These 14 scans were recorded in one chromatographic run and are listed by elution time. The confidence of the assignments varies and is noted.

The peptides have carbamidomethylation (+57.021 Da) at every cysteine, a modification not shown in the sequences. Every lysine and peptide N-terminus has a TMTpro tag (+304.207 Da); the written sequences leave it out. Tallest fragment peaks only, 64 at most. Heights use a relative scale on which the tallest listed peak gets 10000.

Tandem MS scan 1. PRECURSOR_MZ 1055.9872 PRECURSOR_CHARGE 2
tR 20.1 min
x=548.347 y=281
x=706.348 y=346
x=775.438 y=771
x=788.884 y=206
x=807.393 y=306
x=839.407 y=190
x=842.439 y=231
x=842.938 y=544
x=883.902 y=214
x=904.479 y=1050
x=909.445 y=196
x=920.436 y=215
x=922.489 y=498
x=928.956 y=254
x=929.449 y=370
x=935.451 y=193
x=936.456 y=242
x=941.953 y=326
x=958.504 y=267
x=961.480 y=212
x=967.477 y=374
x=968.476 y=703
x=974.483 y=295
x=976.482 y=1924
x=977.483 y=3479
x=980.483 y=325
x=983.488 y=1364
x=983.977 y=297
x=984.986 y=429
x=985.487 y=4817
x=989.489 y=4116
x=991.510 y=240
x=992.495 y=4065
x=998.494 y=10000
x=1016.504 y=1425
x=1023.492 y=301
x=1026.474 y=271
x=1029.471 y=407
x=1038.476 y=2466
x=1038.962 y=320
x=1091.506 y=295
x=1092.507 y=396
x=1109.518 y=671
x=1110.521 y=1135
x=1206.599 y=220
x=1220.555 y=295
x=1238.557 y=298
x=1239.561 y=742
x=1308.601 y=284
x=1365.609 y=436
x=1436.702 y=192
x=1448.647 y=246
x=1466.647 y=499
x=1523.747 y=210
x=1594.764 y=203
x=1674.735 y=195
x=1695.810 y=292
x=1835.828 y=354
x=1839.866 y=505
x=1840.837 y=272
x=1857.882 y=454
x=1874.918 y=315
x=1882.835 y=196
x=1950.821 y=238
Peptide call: SRTGS[Phospho]ESSQTGASATSGR - fair, 65%; or SRT[Phospho]GSESSQTGASATSGR - speculative, 15%; or S[Phospho]RTGSESSQTGASATSGR - speculative, 5%; or none of these - speculative, 15%
Localization is not certain.
Neutral mass: 2109.960 Da
Identified fragments (first sequence):
706.348 → y8
807.393 → y9
935.451 → y10
1109.518 → y12
1238.557 → y13
548.347 → b2
1091.506 → y12-H2O
1220.555 → y13-H2O
775.438 → b5-H3PO4
904.479 → b6-H3PO4
991.510 → b7-H3PO4
1206.599 → b9-H3PO4
1674.735 → b14-NH3
1092.507 → y12-H2O M+1

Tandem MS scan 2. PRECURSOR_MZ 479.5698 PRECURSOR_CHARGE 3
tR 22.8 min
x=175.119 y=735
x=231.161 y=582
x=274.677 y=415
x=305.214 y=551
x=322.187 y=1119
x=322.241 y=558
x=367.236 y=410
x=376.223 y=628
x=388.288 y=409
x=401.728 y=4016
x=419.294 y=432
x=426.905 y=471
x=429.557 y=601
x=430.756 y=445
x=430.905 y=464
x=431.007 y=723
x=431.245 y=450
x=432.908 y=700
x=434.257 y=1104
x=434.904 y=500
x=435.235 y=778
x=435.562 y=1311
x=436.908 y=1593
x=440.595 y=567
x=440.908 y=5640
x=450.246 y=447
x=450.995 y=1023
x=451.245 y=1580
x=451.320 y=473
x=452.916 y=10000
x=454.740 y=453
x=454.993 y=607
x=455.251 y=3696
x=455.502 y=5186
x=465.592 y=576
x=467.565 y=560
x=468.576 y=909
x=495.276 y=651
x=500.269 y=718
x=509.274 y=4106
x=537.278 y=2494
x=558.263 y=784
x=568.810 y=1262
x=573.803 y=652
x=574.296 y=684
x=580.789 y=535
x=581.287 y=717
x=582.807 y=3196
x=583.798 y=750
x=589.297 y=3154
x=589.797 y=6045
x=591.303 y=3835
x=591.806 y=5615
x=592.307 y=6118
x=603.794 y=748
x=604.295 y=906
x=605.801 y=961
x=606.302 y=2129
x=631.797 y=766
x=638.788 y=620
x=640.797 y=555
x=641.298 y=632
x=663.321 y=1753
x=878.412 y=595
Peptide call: RSQGS[Phospho]SQFR - firm, 99%
Modified residues: phosphorylation on S5; Formula: C50[13C]7H95N18[15N]2O21P; Monoisotopic mass: 1435.6894 Da; Intensity explained: 23%; Bond coverage: 6 of 8; Neutral mass: 1435.688 Da
Identified fragments:
175.119 → y1
322.187 → y2
450.246 → y3
537.278 → y4
231.161 → b1++
274.677 → b2++
558.263 → b7++
631.797 → b8++
606.302 → y5-H3PO4
663.321 → y6-H3PO4
878.412 → y8-H3PO4
401.728 → b5-H3PO4++
509.274 → b7-H3PO4++
582.807 → b8-H3PO4++
305.214 → cleaved tag

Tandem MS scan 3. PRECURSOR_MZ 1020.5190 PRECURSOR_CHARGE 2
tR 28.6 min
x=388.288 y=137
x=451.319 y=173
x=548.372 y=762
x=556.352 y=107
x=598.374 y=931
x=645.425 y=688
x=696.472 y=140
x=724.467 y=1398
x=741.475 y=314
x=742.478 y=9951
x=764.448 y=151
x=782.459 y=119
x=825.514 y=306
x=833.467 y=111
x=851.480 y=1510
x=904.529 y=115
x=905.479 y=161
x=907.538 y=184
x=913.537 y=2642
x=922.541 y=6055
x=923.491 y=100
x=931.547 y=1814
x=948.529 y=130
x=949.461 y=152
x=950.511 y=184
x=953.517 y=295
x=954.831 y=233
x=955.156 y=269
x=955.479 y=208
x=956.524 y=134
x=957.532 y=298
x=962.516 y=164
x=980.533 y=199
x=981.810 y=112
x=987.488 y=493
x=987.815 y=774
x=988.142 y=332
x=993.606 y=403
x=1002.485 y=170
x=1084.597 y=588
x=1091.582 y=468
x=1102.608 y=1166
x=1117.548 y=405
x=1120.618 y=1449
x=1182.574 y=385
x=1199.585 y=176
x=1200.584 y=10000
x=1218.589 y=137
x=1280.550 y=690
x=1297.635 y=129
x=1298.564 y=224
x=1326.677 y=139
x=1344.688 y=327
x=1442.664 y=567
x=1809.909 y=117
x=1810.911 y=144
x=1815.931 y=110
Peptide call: HRPSS[Phospho]PAT[Phospho]PPPK - firm, 98%
Modified residues: phosphorylation on S5 and phosphorylation on T8; Formula: C72[13C]14H142N20[15N]4O28P2; Monoisotopic mass: 2039.0252 Da; Intensity explained: 60%; Bond coverage: 8 of 11; Neutral mass: 2039.023 Da
Identified fragments:
451.319 → y1
548.372 → y2
645.425 → y3
742.478 → y4
923.491 → y5
1091.582 → y7
1442.664 → y10
598.374 → b2
782.459 → b4
949.461 → b5
1117.548 → b7
1298.564 → b8
724.467 → y4-H2O
825.514 → y5-H3PO4
905.479 → y5-H2O
993.606 → y7-H3PO4
1344.688 → y10-H3PO4
764.448 → b4-H2O
851.480 → b5-H3PO4
948.529 → b6-H3PO4
1200.584 → b8-H3PO4
1280.550 → b8-H2O
1297.635 → b9-H3PO4

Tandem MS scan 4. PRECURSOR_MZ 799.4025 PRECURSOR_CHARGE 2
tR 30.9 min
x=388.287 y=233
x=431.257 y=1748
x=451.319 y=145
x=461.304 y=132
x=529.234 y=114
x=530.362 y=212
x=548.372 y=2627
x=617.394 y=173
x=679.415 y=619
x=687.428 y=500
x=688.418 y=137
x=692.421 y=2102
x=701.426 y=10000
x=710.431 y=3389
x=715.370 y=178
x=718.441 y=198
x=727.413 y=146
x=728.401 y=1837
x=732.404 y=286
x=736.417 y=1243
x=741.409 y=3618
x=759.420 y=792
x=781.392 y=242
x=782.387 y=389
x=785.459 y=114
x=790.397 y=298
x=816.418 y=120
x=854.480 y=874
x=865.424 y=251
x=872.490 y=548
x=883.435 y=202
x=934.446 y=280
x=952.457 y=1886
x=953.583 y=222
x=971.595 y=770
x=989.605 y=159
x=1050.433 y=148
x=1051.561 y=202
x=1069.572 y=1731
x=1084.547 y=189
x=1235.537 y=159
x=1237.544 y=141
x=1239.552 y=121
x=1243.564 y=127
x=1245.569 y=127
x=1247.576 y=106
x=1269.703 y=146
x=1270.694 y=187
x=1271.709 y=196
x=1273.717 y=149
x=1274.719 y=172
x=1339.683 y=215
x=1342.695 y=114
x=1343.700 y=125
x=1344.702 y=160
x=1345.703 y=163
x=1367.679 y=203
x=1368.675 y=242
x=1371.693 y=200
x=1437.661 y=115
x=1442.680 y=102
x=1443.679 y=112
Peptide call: GS[Phospho]PRTS[Phospho]PK - firm, 99%
Modified residues: phosphorylation on S2 and phosphorylation on S6; Formula: C50[13C]14H112N14[15N]4O24P2; Monoisotopic mass: 1596.7923 Da; Intensity explained: 27%; Bond coverage: 5 of 7; Neutral mass: 1596.790 Da
Identified fragments:
451.319 → y1
548.372 → y2
715.370 → y3
816.418 → y4
1069.572 → y6
529.234 → b2
782.387 → b4
883.435 → b5
1050.433 → b6
530.362 → y2-H2O
617.394 → y3-H3PO4
718.441 → y4-H3PO4
971.595 → y6-H3PO4
1051.561 → y6-H2O
431.257 → b2-H3PO4
785.459 → b5-H3PO4
865.424 → b5-H2O
952.457 → b6-H3PO4
790.397 → p-H2O++

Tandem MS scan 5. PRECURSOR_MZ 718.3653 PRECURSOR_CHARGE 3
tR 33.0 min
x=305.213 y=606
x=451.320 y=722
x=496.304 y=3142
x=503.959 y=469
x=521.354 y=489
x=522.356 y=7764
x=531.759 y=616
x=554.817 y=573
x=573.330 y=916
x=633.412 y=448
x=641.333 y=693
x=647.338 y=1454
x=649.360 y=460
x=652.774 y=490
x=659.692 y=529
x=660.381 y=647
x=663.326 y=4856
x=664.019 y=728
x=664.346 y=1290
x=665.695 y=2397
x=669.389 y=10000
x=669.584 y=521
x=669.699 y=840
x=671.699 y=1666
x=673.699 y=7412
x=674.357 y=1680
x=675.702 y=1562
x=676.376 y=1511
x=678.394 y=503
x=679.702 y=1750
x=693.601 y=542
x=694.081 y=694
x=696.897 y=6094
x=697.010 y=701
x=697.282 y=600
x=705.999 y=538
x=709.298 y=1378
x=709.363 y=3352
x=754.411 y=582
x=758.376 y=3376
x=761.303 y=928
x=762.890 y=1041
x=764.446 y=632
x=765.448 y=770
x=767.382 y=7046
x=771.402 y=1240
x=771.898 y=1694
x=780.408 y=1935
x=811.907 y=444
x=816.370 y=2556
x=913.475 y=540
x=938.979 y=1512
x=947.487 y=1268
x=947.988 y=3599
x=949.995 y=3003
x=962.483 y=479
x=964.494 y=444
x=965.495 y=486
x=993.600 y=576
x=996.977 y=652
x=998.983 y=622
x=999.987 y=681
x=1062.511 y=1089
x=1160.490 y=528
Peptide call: S[Phospho]SSDAGRDRLSDAK - speculative, 30%; or SSS[Phospho]DAGRDRLSDAK - speculative, 30%; or SS[Phospho]SDAGRDRLSDAK - speculative, 30%
Localization is not certain.
Neutral mass: 2152.074 Da
Identified fragments (first sequence):
451.320 → y1
522.356 → y2
993.600 → y6
554.817 → y7++
696.897 → y10++
754.411 → y11++
761.303 → b4
1160.490 → b8
816.370 → b12++
663.326 → b4-H3PO4
947.487 → b7-H3PO4
1062.511 → b8-H3PO4
531.759 → b8-H3PO4++
767.382 → b12-H3PO4++
305.213 → cleaved tag

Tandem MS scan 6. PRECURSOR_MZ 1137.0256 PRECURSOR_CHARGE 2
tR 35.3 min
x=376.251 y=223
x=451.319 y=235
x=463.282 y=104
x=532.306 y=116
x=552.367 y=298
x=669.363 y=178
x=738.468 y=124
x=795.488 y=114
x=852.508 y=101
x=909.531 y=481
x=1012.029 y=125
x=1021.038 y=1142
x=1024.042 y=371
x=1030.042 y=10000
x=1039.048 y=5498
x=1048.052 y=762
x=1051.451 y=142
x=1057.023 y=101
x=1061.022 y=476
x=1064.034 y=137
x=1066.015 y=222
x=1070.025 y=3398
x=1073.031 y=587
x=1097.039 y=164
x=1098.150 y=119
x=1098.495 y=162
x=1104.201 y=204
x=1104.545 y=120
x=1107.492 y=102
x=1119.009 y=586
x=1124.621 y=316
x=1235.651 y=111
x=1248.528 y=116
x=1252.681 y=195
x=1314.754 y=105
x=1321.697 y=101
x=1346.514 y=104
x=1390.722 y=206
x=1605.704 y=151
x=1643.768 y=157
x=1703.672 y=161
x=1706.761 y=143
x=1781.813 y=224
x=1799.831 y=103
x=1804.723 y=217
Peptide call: ASS[Phospho]HSS[Phospho]QSQGGGSVTK - fair, 65%; or ASS[Phospho]HS[Phospho]SQSQGGGSVTK - speculative, 20%; or none of these - speculative, 15%
Localization is not certain.
Neutral mass: 2272.037 Da
Identified fragments (first sequence):
451.319 → y1
552.367 → y2
738.468 → y4
795.488 → y5
852.508 → y6
909.531 → y7
1124.621 → y9
1252.681 → y10
1643.768 → y13
376.251 → b1
463.282 → b2
1235.651 → y10-NH3
1321.697 → y11-H3PO4
1799.831 → y15-H3PO4
532.306 → b3-H3PO4
669.363 → b4-H3PO4
1051.451 → b7-H3PO4
1346.514 → b9-H2O
1703.672 → b14-H2O
1804.723 → b15-H2O

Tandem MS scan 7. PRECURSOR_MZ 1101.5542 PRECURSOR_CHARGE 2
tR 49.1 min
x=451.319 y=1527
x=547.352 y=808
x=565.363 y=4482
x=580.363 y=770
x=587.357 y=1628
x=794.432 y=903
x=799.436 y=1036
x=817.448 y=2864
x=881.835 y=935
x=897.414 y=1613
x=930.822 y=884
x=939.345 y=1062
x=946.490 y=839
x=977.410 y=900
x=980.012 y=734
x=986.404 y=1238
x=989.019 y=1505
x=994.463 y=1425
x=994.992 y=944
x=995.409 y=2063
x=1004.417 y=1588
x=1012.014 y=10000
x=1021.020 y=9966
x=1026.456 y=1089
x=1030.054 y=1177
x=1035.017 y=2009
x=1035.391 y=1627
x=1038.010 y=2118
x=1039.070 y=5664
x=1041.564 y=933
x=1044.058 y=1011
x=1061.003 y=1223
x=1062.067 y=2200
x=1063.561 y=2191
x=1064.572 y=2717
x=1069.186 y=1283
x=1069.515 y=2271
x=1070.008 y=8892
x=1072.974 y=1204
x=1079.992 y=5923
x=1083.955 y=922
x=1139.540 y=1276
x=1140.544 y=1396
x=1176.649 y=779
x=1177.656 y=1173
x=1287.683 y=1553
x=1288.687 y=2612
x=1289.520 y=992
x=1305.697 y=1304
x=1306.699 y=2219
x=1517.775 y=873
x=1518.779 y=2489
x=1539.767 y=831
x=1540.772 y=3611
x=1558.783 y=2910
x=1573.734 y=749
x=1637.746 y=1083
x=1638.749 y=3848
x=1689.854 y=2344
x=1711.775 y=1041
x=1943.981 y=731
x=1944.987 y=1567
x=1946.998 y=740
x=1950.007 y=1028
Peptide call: GRS[Phospho]PDELPATGGDGGK - good, 90%
Modified residues: phosphorylation on S3; Formula: C77[13C]14H151N22[15N]4O34P; Monoisotopic mass: 2201.0975 Da; Intensity explained: 21%; Bond coverage: 7 of 15; Neutral mass: 2201.094 Da
Identified fragments:
451.319 → y1
565.363 → y3
794.432 → y6
1063.561 → y9
1176.649 → y10
1305.697 → y11
1517.775 → y13
897.414 → b5
1026.456 → b6
1139.540 → b7
1637.746 → b13
547.352 → y3-H2O
1287.683 → y11-H2O
587.357 → b3-H3PO4
799.436 → b5-H3PO4
1041.564 → b7-H3PO4
1539.767 → b13-H3PO4
1064.572 → y9 M+1
1140.544 → b7 M+1

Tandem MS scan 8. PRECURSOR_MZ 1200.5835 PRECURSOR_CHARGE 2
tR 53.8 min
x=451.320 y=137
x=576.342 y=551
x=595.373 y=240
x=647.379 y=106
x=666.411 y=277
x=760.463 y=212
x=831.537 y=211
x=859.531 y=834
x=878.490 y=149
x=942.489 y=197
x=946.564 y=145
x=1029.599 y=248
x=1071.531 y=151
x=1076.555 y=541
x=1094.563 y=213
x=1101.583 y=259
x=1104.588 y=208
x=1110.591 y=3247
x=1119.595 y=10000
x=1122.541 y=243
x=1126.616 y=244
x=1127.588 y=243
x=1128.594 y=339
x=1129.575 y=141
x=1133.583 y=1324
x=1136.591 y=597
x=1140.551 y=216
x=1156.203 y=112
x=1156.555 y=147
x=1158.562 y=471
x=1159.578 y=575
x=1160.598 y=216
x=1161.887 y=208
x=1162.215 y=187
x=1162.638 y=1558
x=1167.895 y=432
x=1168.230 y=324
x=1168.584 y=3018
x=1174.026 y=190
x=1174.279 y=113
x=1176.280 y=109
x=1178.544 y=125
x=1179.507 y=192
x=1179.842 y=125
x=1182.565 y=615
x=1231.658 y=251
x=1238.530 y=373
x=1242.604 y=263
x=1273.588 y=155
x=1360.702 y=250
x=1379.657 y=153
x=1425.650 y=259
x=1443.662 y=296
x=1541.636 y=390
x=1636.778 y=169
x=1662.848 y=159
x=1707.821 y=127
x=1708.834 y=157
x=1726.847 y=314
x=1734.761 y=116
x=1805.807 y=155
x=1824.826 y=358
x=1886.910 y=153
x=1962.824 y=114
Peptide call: RDALVST[Phospho]DSEM[Oxidation]EAGSK - good, 85%; or RDALVS[Phospho]TDSEM[Oxidation]EAGSK - speculative, 10%; or RDALVSTDS[Phospho]EM[Oxidation]EAGSK - speculative, 5%
Localization is not certain.
Modified residues: phosphorylation on T7 and oxidation on M11; Formula: C83[13C]14H165N22[15N]4O39PS; Monoisotopic mass: 2399.1537 Da; Intensity explained: 32%; Bond coverage: 12 of 15; Neutral mass: 2399.152 Da
Identified fragments (first sequence):
451.320 → y1
595.373 → y3
666.411 → y4
942.489 → y6
1071.531 → y7
1158.562 → y8
1273.588 → y9
1541.636 → y11
1824.826 → y14
576.342 → b2
647.379 → b3
760.463 → b4
859.531 → b5
946.564 → b6
1127.588 → b7
1242.604 → b8
1734.761 → b12
1805.807 → b13
878.490 → y6-CH4SO
1094.563 → y8-CH4SO
1140.551 → y8-H2O
1443.662 → y11-H3PO4
1726.847 → y14-H3PO4
1029.599 → b7-H3PO4
1231.658 → b9-H3PO4
1360.702 → b10-H3PO4
1636.778 → b12-H3PO4
1707.821 → b13-H3PO4
831.537 → a5
1168.584 → p-CH4SO++
1128.594 → b7 M+1
1708.834 → b13-H3PO4 M+1

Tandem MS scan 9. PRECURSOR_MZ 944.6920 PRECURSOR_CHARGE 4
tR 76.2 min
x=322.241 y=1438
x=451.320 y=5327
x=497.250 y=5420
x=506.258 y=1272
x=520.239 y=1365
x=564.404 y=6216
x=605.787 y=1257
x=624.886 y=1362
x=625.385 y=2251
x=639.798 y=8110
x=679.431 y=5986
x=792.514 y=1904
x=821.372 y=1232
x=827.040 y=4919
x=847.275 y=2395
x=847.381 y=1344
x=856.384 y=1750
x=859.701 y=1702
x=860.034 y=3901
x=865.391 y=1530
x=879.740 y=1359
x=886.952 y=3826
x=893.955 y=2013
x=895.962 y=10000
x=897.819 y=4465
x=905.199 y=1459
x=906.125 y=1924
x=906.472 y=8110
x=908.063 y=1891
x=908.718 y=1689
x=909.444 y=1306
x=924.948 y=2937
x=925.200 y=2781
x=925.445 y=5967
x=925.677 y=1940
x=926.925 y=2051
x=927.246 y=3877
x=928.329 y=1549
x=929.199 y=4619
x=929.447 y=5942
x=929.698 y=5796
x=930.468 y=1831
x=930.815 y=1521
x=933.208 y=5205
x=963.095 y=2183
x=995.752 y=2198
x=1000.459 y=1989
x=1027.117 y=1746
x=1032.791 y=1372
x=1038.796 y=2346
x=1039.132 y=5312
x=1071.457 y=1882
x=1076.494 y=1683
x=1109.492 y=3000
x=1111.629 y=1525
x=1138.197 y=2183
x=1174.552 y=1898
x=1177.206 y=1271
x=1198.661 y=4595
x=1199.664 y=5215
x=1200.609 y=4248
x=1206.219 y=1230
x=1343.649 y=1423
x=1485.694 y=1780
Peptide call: SSGGREDSES[Phospho]PGTQRSNSSEASSGDFLDLK - fair, 80%; or SSGGREDS[Phospho]ESPGTQRSNSSEASSGDFLDLK - speculative, 5%; or none of these - speculative, 15%
Localization is not certain.
Neutral mass: 3774.739 Da
Identified fragments (first sequence):
451.320 → y1
564.404 → y2
679.431 → y3
792.514 → y4
1111.629 → y7
1198.661 → y8
1200.609 → y20++
497.250 → b7++
860.034 → b22+++
908.063 → b24+++
1071.457 → b28+++
639.798 → b10-H3PO4++
909.444 → b15-H3PO4++
1199.664 → y8 M+1

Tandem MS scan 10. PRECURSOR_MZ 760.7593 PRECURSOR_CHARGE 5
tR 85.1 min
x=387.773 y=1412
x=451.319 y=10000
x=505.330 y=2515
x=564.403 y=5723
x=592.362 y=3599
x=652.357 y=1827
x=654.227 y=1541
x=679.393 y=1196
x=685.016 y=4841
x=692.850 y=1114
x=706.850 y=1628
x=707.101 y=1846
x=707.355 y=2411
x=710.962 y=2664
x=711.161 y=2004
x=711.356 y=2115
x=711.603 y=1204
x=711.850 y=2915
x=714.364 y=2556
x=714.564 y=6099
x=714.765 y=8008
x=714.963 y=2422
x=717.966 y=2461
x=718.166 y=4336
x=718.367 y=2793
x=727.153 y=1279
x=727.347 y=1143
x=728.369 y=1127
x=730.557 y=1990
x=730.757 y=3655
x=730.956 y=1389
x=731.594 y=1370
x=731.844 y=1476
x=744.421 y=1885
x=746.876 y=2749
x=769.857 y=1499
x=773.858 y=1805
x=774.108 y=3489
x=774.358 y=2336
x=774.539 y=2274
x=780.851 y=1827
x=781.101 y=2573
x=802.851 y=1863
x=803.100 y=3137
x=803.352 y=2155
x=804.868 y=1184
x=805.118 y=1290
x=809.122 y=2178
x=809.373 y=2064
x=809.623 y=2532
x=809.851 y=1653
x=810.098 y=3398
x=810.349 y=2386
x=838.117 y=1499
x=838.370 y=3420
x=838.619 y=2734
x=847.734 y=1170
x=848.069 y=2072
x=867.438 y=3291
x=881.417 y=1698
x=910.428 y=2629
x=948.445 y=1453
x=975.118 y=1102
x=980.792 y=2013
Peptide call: TVSST[Phospho]PNSTAEEEAHDLTEHHNSS[Phospho]PLLK - tentative, 50%; or TVSST[Phospho]PNS[Phospho]TAEEEAHDLTEHHNSSPLLK - speculative, 10%; or TVSST[Phospho]PNSTAEEEAHDLTEHHNS[Phospho]SPLLK - speculative, 10%; or none of these - speculative, 30%
Localization is not certain.
Neutral mass: 3798.760 Da
Identified fragments (first sequence):
451.319 → y1
564.403 → y2
774.539 → y4
387.773 → y4++
847.734 → y19+++
881.417 → y20+++
910.428 → y21+++
948.445 → y22+++
980.792 → y23+++
505.330 → b2
592.362 → b3
679.393 → b4
848.069 → y19+++ M+1

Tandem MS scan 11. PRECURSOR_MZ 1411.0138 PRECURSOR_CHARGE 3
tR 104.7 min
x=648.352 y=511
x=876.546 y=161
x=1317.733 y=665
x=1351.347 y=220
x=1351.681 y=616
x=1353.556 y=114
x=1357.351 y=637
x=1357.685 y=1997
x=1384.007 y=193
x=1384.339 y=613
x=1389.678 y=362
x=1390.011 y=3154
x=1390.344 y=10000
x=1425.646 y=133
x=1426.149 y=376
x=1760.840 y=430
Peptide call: EVDPSTGELQSLQM[Oxidation]PESEGPSS[Phospho]LDPSQEGPTGLK - speculative, 10%; or EVDPS[Phospho]TGELQSLQM[Oxidation]PESEGPSSLDPSQEGPTGLK - speculative, 10%; or EVDPSTGELQS[Phospho]LQM[Oxidation]PESEGPSSLDPSQEGPTGLK - speculative, 10%; or EVDPSTGELQSLQM[Oxidation]PESEGPS[Phospho]SLDPSQEGPTGLK - speculative, 10%; or none of these - tentative, 60%
Localization is not certain.
Neutral mass: 4230.020 Da
Identified fragments (first sequence):
876.546 → y6
1317.733 → y10
648.352 → b3
1389.678 → p-CH4SO+++

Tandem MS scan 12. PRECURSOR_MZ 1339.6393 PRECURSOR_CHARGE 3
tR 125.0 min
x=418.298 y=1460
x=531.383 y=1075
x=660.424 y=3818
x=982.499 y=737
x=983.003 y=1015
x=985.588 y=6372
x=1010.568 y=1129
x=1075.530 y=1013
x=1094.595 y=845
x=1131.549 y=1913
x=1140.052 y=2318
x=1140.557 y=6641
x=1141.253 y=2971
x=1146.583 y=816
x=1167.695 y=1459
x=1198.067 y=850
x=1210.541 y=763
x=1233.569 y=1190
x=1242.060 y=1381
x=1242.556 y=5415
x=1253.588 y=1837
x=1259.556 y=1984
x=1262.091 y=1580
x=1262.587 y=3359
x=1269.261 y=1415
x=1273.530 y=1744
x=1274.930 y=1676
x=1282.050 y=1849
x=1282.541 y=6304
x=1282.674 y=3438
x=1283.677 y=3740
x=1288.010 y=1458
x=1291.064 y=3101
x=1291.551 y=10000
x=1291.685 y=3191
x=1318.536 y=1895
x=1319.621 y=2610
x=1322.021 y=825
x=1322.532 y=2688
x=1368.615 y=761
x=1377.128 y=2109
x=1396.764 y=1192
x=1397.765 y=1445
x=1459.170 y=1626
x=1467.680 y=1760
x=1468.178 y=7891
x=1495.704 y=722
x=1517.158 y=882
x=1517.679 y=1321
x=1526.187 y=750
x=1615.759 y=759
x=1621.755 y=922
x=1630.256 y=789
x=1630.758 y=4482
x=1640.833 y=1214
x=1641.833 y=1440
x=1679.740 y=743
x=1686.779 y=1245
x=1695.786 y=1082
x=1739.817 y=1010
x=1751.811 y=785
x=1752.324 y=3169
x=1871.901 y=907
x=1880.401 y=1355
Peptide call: LLEPLDLS[Phospho]GGDEDEGEAAGGPRGDNASPSPSGTPLVR - good, 90%
Modified residues: phosphorylation on S8; Formula: C159[13C]7H268N45[15N]2O66P; Monoisotopic mass: 4015.8973 Da; Intensity explained: 31%; Bond coverage: 10 of 36; Neutral mass: 4015.896 Da
Identified fragments:
1010.568 → y10
1282.674 → y13
982.499 → y21++
1075.530 → y23++
1140.052 → y24++
1262.091 → y26++
418.298 → b1
531.383 → b2
660.424 → b3
985.588 → b6
1131.549 → y24-NH3++
1467.680 → y31-H3PO4++
1630.256 → y34-H3PO4++
1167.695 → b8-H3PO4
1396.764 → b11-H3PO4
1640.833 → b13-H3PO4
1679.740 → b31-NH3++
983.003 → y21++ M+1
1262.587 → y26++ M+1
1283.677 → y13 M+1
1397.765 → b11-H3PO4 M+1
1641.833 → b13-H3PO4 M+1

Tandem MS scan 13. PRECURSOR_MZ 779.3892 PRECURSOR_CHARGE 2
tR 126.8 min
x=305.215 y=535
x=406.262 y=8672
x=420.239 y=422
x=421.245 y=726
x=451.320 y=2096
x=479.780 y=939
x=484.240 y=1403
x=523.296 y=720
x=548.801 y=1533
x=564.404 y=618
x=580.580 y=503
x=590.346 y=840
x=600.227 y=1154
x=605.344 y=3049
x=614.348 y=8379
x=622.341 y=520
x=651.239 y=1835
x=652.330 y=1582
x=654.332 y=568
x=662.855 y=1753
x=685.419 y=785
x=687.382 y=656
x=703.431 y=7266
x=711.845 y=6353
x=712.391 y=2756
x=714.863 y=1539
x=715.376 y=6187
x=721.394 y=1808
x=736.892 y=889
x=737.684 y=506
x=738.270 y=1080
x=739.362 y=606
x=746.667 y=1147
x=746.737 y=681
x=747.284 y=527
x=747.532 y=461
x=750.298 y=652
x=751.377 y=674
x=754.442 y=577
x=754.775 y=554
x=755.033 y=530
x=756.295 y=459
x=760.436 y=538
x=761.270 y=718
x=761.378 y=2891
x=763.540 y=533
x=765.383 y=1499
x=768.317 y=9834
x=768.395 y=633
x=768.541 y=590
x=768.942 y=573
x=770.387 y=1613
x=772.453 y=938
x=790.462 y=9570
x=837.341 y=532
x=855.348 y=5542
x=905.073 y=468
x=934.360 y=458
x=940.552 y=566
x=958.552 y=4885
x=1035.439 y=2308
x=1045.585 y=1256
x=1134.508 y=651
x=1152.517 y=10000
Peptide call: TPSLSPASS[Phospho]LDV - firm, 99%
Modified residues: phosphorylation on S9; Formula: C58[13C]7H110N13[15N]2O26P; Monoisotopic mass: 1556.7660 Da; Intensity explained: 50%; Bond coverage: 6 of 11; Neutral mass: 1556.764 Da
Identified fragments:
600.227 → y5
768.317 → y7
855.348 → y8
1152.517 → y11
406.262 → b1
590.346 → b3
703.431 → b4
790.462 → b5
958.552 → b7
1045.585 → b8
837.341 → y8-H2O
1134.508 → y11-H2O
685.419 → b4-H2O
772.453 → b5-H2O
770.387 → p-H2O++
651.239 → internal-PASS[Phospho]LD
305.215 → cleaved tag

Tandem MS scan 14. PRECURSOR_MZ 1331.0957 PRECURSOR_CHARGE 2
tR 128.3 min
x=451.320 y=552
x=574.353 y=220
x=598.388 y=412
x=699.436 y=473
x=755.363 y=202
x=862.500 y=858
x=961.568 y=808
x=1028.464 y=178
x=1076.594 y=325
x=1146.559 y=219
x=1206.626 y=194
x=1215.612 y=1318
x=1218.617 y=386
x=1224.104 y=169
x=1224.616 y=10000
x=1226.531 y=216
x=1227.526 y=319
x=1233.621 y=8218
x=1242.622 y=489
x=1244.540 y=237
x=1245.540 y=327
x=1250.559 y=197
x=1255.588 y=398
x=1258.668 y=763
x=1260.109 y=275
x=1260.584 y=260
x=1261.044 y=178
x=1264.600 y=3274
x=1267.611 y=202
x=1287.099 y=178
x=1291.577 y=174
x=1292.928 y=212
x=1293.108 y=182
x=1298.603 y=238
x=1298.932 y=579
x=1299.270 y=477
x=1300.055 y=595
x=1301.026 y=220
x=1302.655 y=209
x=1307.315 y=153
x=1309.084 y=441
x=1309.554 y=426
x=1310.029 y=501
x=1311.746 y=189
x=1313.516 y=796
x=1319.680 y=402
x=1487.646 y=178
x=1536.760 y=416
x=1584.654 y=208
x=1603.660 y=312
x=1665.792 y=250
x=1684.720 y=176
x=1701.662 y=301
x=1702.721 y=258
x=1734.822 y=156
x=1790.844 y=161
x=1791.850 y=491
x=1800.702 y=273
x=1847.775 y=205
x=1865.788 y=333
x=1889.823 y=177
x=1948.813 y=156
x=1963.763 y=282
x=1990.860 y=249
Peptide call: SS[Phospho]LTGS[Phospho]ETDNEDVYTFK - speculative, 25%; or S[Phospho]SLTGS[Phospho]ETDNEDVYTFK - speculative, 20%; or SS[Phospho]LT[Phospho]GSETDNEDVYTFK - speculative, 15%; or S[Phospho]SLT[Phospho]GSETDNEDVYTFK - speculative, 15%; or none of these - speculative, 25%
Localization is not certain.
Neutral mass: 2660.177 Da
Identified fragments (first sequence):
451.320 → y1
598.388 → y2
699.436 → y3
862.500 → y4
961.568 → y5
1076.594 → y6
1319.680 → y8
1302.655 → y8-NH3
1790.844 → y13-H3PO4
574.353 → b3-H3PO4
755.363 → b4-H2O
1028.464 → b7-H3PO4
1244.540 → b9-H3PO4
1245.540 → b9-H3PO4 M+1

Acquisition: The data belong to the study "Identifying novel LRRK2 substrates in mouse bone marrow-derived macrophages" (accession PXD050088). This sample is of Mus musculus origin. Sample conditions: material: bone marrow-derived macrophages. Cleaved with trypsin. Instrument used: Orbitrap Eclipse. Fragmentation used: CID.